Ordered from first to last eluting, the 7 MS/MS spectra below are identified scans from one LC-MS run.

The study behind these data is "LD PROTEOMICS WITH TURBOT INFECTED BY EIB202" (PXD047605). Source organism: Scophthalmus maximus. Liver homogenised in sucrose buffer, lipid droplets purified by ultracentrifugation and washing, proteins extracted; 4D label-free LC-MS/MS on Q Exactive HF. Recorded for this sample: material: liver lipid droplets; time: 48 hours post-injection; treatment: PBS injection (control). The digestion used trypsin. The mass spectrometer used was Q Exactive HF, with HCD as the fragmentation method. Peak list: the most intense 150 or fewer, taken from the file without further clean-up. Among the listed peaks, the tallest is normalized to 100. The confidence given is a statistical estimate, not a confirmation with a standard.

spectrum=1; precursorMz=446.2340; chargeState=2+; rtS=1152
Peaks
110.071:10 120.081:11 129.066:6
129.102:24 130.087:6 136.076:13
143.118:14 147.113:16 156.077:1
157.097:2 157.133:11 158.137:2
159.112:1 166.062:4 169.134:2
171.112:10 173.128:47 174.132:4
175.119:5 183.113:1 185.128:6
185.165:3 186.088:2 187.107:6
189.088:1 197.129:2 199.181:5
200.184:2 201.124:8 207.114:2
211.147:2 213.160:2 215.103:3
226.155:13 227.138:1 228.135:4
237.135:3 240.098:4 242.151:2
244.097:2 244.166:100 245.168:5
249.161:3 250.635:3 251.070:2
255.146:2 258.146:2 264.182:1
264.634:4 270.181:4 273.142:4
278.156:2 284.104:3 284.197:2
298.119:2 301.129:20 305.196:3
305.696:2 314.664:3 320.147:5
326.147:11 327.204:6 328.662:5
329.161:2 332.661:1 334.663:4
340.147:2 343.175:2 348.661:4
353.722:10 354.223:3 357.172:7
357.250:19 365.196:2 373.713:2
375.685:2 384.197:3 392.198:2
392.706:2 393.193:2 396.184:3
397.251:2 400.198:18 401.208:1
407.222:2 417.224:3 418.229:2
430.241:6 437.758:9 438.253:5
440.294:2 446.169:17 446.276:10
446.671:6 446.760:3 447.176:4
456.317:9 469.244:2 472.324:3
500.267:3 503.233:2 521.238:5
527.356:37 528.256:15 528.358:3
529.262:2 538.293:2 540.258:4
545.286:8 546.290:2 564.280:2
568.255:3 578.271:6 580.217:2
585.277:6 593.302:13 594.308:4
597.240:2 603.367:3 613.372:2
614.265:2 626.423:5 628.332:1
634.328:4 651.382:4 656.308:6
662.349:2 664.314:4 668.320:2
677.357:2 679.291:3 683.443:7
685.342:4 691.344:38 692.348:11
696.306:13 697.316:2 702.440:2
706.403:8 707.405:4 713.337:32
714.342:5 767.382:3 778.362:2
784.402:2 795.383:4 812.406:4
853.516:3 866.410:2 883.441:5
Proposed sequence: SLGIENMK
How sure: confident, 99%
Calculated mass: 890.4532 Da
Ions assigned:
y1-18: 129.10
y1-17: 130.09
y1: 147.11
a2: 173.13
a2+i: 174.13
b2-18: 183.11
b2: 201.12
b3: 258.15
y2: 278.16
y3: 392.20
b5: 500.27
y4-18: 503.23
y4: 521.24
y5: 634.33
y6: 691.34
y6+i: 692.35

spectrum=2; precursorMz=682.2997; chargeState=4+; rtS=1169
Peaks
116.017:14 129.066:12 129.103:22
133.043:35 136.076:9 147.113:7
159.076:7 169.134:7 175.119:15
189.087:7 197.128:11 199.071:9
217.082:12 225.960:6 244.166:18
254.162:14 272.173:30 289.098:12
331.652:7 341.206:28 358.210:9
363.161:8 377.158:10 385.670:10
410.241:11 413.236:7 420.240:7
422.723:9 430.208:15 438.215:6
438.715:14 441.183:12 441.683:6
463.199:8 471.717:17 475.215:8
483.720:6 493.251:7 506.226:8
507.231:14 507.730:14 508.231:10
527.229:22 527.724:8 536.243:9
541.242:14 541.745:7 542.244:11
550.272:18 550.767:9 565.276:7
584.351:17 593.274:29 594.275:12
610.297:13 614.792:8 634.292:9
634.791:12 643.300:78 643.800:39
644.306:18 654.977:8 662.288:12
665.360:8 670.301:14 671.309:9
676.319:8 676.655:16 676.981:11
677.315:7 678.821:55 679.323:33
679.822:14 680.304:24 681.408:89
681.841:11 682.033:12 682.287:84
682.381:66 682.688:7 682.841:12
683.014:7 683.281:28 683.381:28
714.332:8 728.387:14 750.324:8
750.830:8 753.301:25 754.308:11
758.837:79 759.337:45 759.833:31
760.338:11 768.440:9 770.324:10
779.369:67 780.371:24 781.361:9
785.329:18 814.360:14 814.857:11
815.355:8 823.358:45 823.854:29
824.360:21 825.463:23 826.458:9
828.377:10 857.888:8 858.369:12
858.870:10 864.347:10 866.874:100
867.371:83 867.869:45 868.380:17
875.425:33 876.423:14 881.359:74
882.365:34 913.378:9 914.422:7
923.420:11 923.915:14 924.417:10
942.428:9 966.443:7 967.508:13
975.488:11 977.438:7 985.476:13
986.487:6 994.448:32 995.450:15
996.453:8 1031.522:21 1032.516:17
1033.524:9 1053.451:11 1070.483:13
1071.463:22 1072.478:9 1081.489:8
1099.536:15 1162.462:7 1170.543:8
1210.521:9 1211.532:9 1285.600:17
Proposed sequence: KWDYC(+57.02)QISEC(+57.02)AGENC(+57.02)GSPPSKPR
How sure: confident, 99%
Calculated mass: 2725.1683 Da
Ions assigned:
AG internal: 129.07
imm(C(cam)): 133.04
imm(Y): 136.08
y1: 175.12
SE-28 internal: 189.09
SE-18 internal: 199.07
SE internal: 217.08
y2-18: 254.16
y2: 272.17
C(+57.02)Q internal: 289.10
y6^2: 341.21
b5^2: 377.16
PPSK internal: 410.24
y8^2: 413.24
b3: 430.21
b6^2: 441.18
b6^2+i: 441.68
y9^2: 493.25
y14^3: 506.23
b8^2: 541.24
b8^2+i: 541.75
y10^2: 550.27
y5: 584.35
b4: 593.27
b4+i: 594.28
y11^2: 614.79
y12-18^2: 634.29
y12-17^2: 634.79
y12^2: 643.30
y12^2+i: 643.80
y12^2+2i: 644.31
y13-17^2: 670.30
y13^2: 678.82
y13^2+i: 679.32
y13^2+2i: 679.82
y14-17^2: 750.32
y14-17^2+i: 750.83
b5: 753.30
b5+i: 754.31
y14^2: 758.84
y14^2+i: 759.34
y14^2+2i: 759.83
y14^2+3i: 760.34
y7: 768.44
y15-18^2: 814.36
y15-18^2+i: 814.86
y15-18^2+2i: 815.36
y15^2: 823.36
y15^2+i: 823.85
y15^2+2i: 824.36
y8: 825.46
y16-17^2: 858.37
y16-17^2+i: 858.87
b6-17: 864.35
y16^2: 866.87
y16^2+i: 867.37
y16^2+2i: 867.87
b6: 881.36
b6+i: 882.37
y17-18^2: 914.42
y17^2: 923.42
y17^2+i: 923.92
y17^2+2i: 924.42
b7: 994.45
b7+i: 995.45
b7+2i: 996.45
b8: 1081.49
y10: 1099.54
b9: 1210.52
b9+i: 1211.53
y12: 1285.60
Likely interfering peptide: DAVHAADVPVGTQDQGM(+15.99)YR/3 at m/z 682.65, with y4 542.24, b6 565.28, b7 680.30, b8 779.37, y6 785.33, b9 876.42, b10 975.49, b11 1032.52

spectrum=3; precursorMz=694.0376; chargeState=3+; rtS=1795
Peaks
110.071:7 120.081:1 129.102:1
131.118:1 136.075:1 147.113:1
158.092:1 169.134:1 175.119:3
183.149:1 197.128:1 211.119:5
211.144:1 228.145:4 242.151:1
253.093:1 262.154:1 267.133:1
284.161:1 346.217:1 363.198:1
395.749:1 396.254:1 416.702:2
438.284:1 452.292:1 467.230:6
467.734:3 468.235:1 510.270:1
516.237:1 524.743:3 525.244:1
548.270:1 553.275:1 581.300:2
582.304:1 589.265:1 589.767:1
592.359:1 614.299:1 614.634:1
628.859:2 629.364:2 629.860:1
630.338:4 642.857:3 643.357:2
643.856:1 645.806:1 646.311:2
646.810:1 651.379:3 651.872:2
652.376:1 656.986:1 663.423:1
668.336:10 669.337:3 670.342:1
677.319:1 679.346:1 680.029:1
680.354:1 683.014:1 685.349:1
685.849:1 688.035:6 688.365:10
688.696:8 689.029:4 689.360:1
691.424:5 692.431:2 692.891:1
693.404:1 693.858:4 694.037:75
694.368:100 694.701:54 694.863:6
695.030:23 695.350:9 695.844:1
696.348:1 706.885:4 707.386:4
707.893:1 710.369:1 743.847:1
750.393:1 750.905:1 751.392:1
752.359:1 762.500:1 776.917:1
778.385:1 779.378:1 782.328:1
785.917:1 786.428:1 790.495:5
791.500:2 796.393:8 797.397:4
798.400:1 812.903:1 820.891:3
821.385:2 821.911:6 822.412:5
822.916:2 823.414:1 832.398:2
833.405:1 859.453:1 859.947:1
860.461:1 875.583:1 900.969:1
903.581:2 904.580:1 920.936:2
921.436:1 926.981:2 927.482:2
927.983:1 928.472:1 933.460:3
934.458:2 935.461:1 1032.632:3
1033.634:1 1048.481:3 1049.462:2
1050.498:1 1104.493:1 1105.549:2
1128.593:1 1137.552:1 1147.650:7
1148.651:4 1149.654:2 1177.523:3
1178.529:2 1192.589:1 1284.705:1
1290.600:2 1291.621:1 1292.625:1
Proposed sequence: ARPIPGVVLEDHQSAFTSR
How sure: confident, 99%
Calculated mass: 2079.0861 Da
Ions assigned:
imm(H): 110.07
imm(F): 120.08
y1-17: 158.09
y1: 175.12
PI-28 internal: 183.15
b2-17: 211.12
PI internal: 211.14
b2: 228.15
DH internal: 253.09
y2: 262.15
b7^2: 346.22
y3: 363.20
b8^2: 395.75
b8^2+i: 396.25
b4: 438.28
b9^2: 452.29
y8^2: 467.23
y8^2+i: 467.73
y8^2+2i: 468.24
y4: 510.27
y9-17^2: 516.24
y9^2: 524.74
y9^2+i: 525.24
y5: 581.30
y5+i: 582.30
y10^2: 589.27
y10^2+i: 589.77
b6: 592.36
b12^2: 642.86
b12^2+i: 643.36
b12^2+2i: 643.86
y11^2: 645.81
y11^2+i: 646.31
y11^2+2i: 646.81
y6: 668.34
y6+i: 669.34
y6+2i: 670.34
parent-18^3: 688.04
parent-17^3: 688.37
parent-17^3+i: 688.70
parent-17^3+2i: 689.03
parent-17^3+3i: 689.36
b7: 691.42
b7+i: 692.43
parent^3: 694.04
parent^3+i: 694.37
parent^3+2i: 694.70
parent^3+3i: 695.03
b13^2: 706.89
b14^2: 750.39
a8: 762.50
b15-18^2: 776.92
y7-18: 778.39
b15^2: 785.92
b8: 790.50
b8+i: 791.50
y7: 796.39
y7+i: 797.40
y7+2i: 798.40
y15-18^2: 812.90
y15^2: 821.91
b16^2: 859.45
b16^2+i: 859.95
a9: 875.58
b17-18^2: 900.97
b9: 903.58
b9+i: 904.58
y17^2: 926.98
y17^2+i: 927.48
y17^2+2i: 927.98
y8: 933.46
y8+i: 934.46
y8+2i: 935.46
b10: 1032.63
b10+i: 1033.63
y9: 1048.48
b11: 1147.65
b11+i: 1148.65
b11+2i: 1149.65
y10: 1177.52
y10+i: 1178.53
b12: 1284.71
y11: 1290.60
Likely interfering peptide: LQTVHQDLDSIHDEYLR/3 at m/z 694.68, with b2 242.15, b6 707.39, b7 822.41, y6 832.40, b10 1137.55

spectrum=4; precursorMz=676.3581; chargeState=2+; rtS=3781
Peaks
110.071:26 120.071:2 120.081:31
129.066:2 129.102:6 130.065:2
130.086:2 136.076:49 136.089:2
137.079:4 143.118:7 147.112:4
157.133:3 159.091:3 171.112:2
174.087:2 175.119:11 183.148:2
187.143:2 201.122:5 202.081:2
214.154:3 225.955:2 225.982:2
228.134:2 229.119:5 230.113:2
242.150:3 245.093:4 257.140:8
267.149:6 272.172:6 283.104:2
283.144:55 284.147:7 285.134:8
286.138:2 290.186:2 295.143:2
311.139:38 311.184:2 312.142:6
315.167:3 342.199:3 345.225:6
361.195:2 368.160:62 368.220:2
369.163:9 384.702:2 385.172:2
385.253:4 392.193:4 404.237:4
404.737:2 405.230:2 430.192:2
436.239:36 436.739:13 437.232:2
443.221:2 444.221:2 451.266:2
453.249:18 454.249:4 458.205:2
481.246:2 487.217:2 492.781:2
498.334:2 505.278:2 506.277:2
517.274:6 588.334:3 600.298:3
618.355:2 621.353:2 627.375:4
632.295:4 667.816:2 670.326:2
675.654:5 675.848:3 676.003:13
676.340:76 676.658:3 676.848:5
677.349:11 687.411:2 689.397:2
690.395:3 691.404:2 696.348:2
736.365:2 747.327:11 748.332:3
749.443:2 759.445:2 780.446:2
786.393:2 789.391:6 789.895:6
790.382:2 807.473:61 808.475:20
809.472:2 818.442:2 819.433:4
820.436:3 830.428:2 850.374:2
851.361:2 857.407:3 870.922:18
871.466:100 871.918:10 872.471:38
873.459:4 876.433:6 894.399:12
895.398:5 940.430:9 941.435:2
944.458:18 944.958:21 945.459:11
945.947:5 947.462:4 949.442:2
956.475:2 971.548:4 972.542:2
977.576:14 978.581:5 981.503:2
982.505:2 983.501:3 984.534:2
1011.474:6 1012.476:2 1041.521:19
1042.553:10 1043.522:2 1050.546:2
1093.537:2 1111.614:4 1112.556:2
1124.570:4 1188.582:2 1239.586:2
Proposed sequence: YFGIPM(+15.99)EILPR
How sure: confident, 99%
Calculated mass: 1350.7006 Da
Ions assigned:
imm(F): 120.08
imm(Y): 136.08
imm(Y)+i: 137.08
GI-28 internal: 143.12
GI internal: 171.11
y1: 175.12
PM(+15.99) internal: 245.09
y2: 272.17
a2: 283.14
a2+i: 284.15
b2: 311.14
b2+i: 312.14
b3: 368.16
b3+i: 369.16
y3: 385.25
y7-64^2: 404.24
y7-64^2+i: 404.74
y7^2: 436.24
y7^2+i: 436.74
a4: 453.25
a4+i: 454.25
b4: 481.25
y8^2: 492.78
y4: 498.33
y7-64: 807.47
y7-64+i: 808.48
y7-64+2i: 809.47
y7: 871.47
y7+i: 872.47
b8-18: 949.44
y9-64: 977.58
y9-64+i: 978.58
Likely interfering peptide: NSIQLQTQEYEALLNMK/3 at m/z 675.01, with y1 147.11, b2 202.08, b3 315.17, y3 392.19, b4 443.22, y4 505.28, y6 689.40, y7 818.44, y8 981.50

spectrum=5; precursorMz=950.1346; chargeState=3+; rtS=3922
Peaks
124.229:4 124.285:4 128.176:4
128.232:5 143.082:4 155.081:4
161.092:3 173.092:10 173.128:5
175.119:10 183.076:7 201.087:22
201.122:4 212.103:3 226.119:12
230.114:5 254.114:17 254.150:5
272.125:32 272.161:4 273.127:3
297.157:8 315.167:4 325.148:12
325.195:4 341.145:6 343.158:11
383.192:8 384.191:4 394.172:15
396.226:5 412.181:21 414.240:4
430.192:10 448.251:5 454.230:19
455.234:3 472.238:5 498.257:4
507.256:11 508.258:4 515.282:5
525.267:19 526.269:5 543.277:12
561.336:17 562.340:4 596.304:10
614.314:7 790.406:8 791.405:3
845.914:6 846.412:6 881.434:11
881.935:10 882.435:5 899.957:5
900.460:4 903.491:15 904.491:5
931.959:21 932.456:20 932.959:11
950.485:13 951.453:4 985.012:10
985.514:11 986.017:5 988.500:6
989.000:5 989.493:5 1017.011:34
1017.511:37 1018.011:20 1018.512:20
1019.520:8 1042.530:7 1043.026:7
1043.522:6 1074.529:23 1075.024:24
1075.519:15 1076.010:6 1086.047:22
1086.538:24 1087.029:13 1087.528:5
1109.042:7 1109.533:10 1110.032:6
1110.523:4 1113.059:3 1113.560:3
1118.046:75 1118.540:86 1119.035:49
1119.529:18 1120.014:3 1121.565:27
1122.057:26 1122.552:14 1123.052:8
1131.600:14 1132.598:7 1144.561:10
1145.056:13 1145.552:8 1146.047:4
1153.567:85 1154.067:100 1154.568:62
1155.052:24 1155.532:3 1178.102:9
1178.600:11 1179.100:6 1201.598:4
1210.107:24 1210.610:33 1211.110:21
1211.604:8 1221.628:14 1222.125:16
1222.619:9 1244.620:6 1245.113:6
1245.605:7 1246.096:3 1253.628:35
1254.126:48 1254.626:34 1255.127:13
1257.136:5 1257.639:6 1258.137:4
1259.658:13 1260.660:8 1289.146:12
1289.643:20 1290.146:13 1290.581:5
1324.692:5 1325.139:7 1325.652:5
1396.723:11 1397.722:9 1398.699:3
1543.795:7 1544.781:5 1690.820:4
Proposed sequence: EAAASLASDGLTAM(+15.99)FHQLDINDLSSVR
How sure: confident, 99%
Calculated mass: 2847.3709 Da
Ions assigned:
AA internal: 143.08
a2: 173.09
SL-28 internal: 173.13
y1: 175.12
b2-18: 183.08
b2: 201.09
SL internal: 201.12
AAS-18 internal: 212.10
AAS internal: 230.11
b3-18: 254.11
b3: 272.13
y5-18^2: 272.16
b3+i: 273.13
a4: 315.17
b4-18: 325.15
b4: 343.16
b5-18: 412.18
b5: 430.19
y4: 448.25
a6: 515.28
b6-18: 525.27
b6-18+i: 526.27
b6: 543.28
y5: 561.34
y5+i: 562.34
b7-18: 596.30
b7: 614.31
y7: 790.41
y7+i: 791.41
y14^2: 845.91
y14^2+i: 846.41
y15^2: 881.43
y15^2+i: 881.94
y15^2+2i: 882.44
y16-64^2: 899.96
y16-64^2+i: 900.46
y8: 903.49
y8+i: 904.49
y16^2: 931.96
y16^2+i: 932.46
y16^2+2i: 932.96
y18-64^2: 985.01
y18-64^2+i: 985.51
y18-64^2+2i: 986.02
y17^2: 988.50
y17^2+i: 989.00
y17^2+2i: 989.49
y18^2: 1017.01
y18^2+i: 1017.51
y18^2+2i: 1018.01
y18^2+3i: 1018.51
y19-64^2: 1042.53
y19-64^2+i: 1043.03
y19-64^2+2i: 1043.52
y19^2: 1074.53
y19^2+i: 1075.02
y19^2+2i: 1075.52
y20-64^2: 1086.05
y20-18^2: 1109.04
y20^2: 1118.05
y20^2+i: 1118.54
y20^2+2i: 1119.04
y20^2+3i: 1119.53
y21-64^2: 1121.57
y21-64^2+i: 1122.06
y21-64^2+2i: 1122.55
y21-64^2+3i: 1123.05
y10: 1131.60
y10+i: 1132.60
y21-18^2: 1144.56
y21-18^2+i: 1145.06
y21-18^2+2i: 1145.55
y21-18^2+3i: 1146.05
y21^2: 1153.57
y21^2+i: 1154.07
y21^2+2i: 1154.57
y22-64^2: 1178.10
y22-64^2+i: 1178.60
y22-64^2+2i: 1179.10
y22-17^2: 1201.60
y22^2: 1210.11
y22^2+i: 1210.61
y22^2+2i: 1211.11
y22^2+3i: 1211.60
y23-18^2: 1244.62
y23-18^2+i: 1245.11
y23-18^2+2i: 1245.61
y23-18^2+3i: 1246.10
y23^2: 1253.63
y23^2+i: 1254.13
y23^2+2i: 1254.63
y23^2+3i: 1255.13
y24-64^2: 1257.14
y24-64^2+i: 1257.64
y24-64^2+2i: 1258.14
y11: 1259.66
y11+i: 1260.66
y24^2: 1289.15
y24^2+i: 1289.64
y24^2+2i: 1290.15
y12: 1396.72
y12+i: 1397.72
y13: 1543.80
y14: 1690.82

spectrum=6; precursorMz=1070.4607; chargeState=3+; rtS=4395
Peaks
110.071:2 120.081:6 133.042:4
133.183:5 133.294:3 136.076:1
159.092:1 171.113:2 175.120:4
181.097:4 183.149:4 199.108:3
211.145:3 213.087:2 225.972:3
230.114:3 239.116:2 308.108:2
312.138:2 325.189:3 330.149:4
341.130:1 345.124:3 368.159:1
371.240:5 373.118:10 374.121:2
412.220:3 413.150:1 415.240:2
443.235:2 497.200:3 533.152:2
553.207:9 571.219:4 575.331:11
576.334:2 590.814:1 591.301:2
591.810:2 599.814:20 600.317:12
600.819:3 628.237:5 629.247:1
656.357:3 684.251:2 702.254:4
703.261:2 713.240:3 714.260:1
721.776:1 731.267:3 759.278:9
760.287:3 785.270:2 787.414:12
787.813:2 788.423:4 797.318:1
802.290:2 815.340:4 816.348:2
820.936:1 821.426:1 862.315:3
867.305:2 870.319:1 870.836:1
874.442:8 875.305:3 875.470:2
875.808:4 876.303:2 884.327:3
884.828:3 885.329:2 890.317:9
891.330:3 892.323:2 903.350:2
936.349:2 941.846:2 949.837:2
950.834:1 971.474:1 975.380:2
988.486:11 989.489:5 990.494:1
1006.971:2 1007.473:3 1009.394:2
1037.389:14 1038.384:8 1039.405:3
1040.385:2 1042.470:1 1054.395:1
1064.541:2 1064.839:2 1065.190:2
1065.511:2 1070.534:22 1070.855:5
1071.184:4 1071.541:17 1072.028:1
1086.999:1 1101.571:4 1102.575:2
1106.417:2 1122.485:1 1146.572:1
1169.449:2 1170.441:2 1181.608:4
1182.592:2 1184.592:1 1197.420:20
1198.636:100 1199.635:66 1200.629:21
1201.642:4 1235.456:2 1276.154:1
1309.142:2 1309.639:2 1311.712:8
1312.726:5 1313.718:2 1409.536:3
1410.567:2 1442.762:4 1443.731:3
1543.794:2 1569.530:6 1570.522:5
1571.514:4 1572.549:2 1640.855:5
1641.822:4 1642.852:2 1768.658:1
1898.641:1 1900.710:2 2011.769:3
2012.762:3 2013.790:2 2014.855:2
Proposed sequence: THEEMMMFC(+57.02)PDC(+57.02)PTMIPLNSPDGFPVR
How sure: confident, 99%
Calculated mass: 3208.3619 Da
Ions assigned:
imm(H): 110.07
imm(F): 120.08
imm(C(cam)): 133.04
PT-28 internal: 171.11
y1: 175.12
PT-18 internal: 181.10
IP-28 internal: 183.15
PT internal: 199.11
IP internal: 211.15
PD internal: 213.09
b2: 239.12
FC(+57.02) internal: 308.11
PTM-18 internal: 312.14
PLN internal: 325.19
PTM internal: 330.15
b3: 368.16
y3: 371.24
C(+57.02)PD internal: 373.12
C(+57.02)PD internal+i: 374.12
PLNS internal: 412.22
PTMI internal: 443.24
b4: 497.20
C(+57.02)PDC(+57.02) internal: 533.15
PDC(+57.02)PT internal: 571.22
y5: 575.33
y5+i: 576.33
y11-18^2: 590.81
y11-17^2: 591.30
y11^2: 599.81
y11^2+i: 600.32
y11^2+2i: 600.82
b5: 628.24
y12^2: 656.36
b6: 759.28
b6+i: 760.29
b12^2: 785.27
y7: 787.41
y7+i: 788.42
y15^2: 820.94
y8: 874.44
b14-18^2: 875.31
b14-18^2+i: 875.81
b14-18^2+2i: 876.30
b14^2: 884.33
b14^2+i: 884.83
b14^2+2i: 885.33
b7: 890.32
b15^2: 949.84
y9-17: 971.47
y9: 988.49
y9+i: 989.49
y9+2i: 990.49
y18^2: 1006.97
y18^2+i: 1007.47
a8: 1009.39
b8: 1037.39
b8+i: 1038.38
y19^2: 1087.00
y10: 1101.57
y10+i: 1102.58
y11-17: 1181.61
b9: 1197.42
y11: 1198.64
y11+i: 1199.64
y11+2i: 1200.63
y11+3i: 1201.64
y12: 1311.71
y12+i: 1312.73
y12+2i: 1313.72
y13: 1442.76
y14: 1543.79
b12: 1569.53
b12+i: 1570.52
b12+2i: 1571.51
y15: 1640.86
b15: 1898.64
b16: 2011.77
b16+i: 2012.76

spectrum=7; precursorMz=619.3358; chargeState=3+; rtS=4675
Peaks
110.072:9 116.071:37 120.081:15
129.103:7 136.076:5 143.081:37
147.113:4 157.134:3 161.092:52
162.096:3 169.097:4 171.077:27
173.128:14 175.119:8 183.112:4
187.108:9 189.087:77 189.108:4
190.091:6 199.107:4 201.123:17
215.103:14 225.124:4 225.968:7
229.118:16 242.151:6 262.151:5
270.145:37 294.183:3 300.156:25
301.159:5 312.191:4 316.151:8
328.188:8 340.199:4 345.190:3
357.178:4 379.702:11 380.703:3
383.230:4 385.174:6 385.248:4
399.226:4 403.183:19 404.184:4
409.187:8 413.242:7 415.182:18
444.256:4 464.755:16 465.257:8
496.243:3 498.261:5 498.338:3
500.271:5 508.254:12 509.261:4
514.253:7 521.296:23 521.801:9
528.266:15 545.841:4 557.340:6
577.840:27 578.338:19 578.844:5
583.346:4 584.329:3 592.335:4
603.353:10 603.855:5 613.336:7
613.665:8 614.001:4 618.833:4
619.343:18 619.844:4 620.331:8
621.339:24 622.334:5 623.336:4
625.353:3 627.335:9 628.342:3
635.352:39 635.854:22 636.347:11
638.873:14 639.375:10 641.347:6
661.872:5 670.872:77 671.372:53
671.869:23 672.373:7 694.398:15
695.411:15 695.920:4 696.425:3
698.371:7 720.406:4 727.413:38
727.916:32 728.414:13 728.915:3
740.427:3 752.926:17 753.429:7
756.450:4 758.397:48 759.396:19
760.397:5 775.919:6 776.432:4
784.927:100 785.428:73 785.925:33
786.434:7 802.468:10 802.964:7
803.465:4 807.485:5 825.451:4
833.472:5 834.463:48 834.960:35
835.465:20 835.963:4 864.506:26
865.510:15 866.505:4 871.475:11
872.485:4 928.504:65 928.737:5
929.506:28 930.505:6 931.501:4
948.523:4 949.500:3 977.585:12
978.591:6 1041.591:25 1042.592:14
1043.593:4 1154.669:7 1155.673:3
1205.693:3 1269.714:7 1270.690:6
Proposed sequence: STVDLADLLGLHLVM(+15.99)SR
How sure: confident, 99%
Calculated mass: 1854.9873 Da
Ions assigned:
imm(H): 110.07
a2: 161.09
a2+i: 162.10
b2-18: 171.08
TV-28 internal: 173.13
y1: 175.12
TV-18 internal: 183.11
VD-28 internal: 187.11
b2: 189.09
b2+i: 190.09
TV internal: 201.12
VD internal: 215.10
DL internal: 229.12
y2: 262.15
b3-18: 270.15
DLA internal: 300.16
DLA internal+i: 301.16
TVD internal: 316.15
VDL internal: 328.19
y3-64: 345.19
y6^2: 379.70
b4-18: 385.17
VDLA internal: 399.23
b4: 403.18
b4+i: 404.18
y3: 409.19
LADL internal: 413.24
DLAD internal: 415.18
y4-64: 444.26
y8^2: 464.76
y8^2+i: 465.26
b5-18: 498.26
y4: 508.25
y4+i: 509.26
y9^2: 521.30
y9^2+i: 521.80
y10-64^2: 545.84
y5-64: 557.34
y10^2: 577.84
y10^2+i: 578.34
y10^2+2i: 578.84
y11-64^2: 603.35
y11-64^2+i: 603.86
parent-18^3: 613.34
parent-18^3+i: 613.67
parent-18^3+2i: 614.00
y5: 621.34
y11^2: 635.35
y11^2+i: 635.85
y12-64^2: 638.87
y12-64^2+i: 639.38
y12-18^2: 661.87
y12^2: 670.87
y12^2+i: 671.37
y12^2+2i: 671.87
y12^2+3i: 672.37
y6-64: 694.40
y13-64^2: 695.41
y13^2: 727.41
y13^2+i: 727.92
y13^2+2i: 728.41
y13^2+3i: 728.92
y14-64^2: 752.93
y14-64^2+i: 753.43
y6: 758.40
y6+i: 759.40
y6+2i: 760.40
y14-18^2: 775.92
y14^2: 784.93
y14^2+i: 785.43
y14^2+2i: 785.93
y15-64^2: 802.47
y15-64^2+i: 802.96
y15-64^2+2i: 803.47
y7-64: 807.49
y15-18^2: 825.45
y15^2: 834.46
y15^2+i: 834.96
y15^2+2i: 835.47
y15^2+3i: 835.96
y8-64: 864.51
y8-64+i: 865.51
y7: 871.48
y7+i: 872.49
b9: 928.50
b9+i: 929.51
b9+2i: 930.51
b9+3i: 931.50
y9-64: 977.59
y9-64+i: 978.59
y9: 1041.59
y9+i: 1042.59
y9+2i: 1043.59
y10: 1154.67
y10+i: 1155.67
y11-64: 1205.69